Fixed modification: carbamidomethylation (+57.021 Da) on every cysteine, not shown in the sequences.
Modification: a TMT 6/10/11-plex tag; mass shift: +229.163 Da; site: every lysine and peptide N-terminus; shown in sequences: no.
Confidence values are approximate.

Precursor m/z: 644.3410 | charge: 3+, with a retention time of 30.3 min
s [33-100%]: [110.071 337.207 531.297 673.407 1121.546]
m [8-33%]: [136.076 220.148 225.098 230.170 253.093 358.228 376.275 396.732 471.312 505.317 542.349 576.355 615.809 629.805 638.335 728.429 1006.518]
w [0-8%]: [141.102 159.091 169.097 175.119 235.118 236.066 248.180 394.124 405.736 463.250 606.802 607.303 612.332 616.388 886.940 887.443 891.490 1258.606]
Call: QLAWYDDHPAEK, probability 99%
Formula: C83[13C]8H133N19[15N]2O25 | Precursor mass error: +1.1 ppm | Share of listed intensity explained: 85% | Cleavages seen: 11 of 11 | Protein's organism: Oceanidesulfovibrio marinus
Peaks accounted for:
imm. H: 110.071
imm. Y: 136.076
PA-CO internal: 141.102
imm. W: 159.091
PA internal: 169.097
DH-CO internal: 225.098
tag ion: 230.170
HP internal: 235.118
DH internal: 253.093
y4++: 337.207
b1: 358.228
y1: 376.275
YDD internal: 394.124
y5-H2O++: 396.732
y5++: 405.736
y6++: 463.250
b2: 471.312
y2: 505.317
b3: 542.349
y3: 576.355
b8++: 629.805
p-H2O+++: 638.335
y4: 673.407
b4: 728.429
b5: 891.490
b6: 1006.518
b7: 1121.546
b8: 1258.606

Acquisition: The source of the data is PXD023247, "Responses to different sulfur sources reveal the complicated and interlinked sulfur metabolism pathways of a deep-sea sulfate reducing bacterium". Sample: Oceanidesulfovibrio marinus. Recorded for this sample: run type: fraction series; strain: CS1; material: cells. Proteins were subjected to digestion with trypsin. Measured on Q Exactive Plus (HCD).